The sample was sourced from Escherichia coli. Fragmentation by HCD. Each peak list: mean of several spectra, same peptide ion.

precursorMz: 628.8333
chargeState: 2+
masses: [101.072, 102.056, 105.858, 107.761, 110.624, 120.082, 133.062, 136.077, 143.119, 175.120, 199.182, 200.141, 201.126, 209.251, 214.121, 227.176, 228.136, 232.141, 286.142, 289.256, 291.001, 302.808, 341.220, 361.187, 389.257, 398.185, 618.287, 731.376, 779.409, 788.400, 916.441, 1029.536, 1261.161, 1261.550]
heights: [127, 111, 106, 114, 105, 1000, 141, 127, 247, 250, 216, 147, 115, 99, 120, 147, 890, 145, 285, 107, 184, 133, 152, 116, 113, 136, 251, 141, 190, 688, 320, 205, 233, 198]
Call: (+43.01)-ALLQGLQEEGR, 0.99
Calculated mass: 1255.6521 Da | Share of listed intensity explained: 51% | Bond coverage: 8 of 10 | From protein: Bifunctional riboflavin kinase/FMN adenylyltransferase (ribF, P0AG40) | Organism: Escherichia coli
Fragment annotation:
immonium Q	101.072
immonium E	102.056
y1	175.120
internal-LL-CO	199.182
a2	200.141
internal-LL	227.176
b2	228.136
y2	232.141
b3	341.220
y3	361.187
y5	618.287
y6	731.376
y7	788.400
y8	916.441
y9	1029.536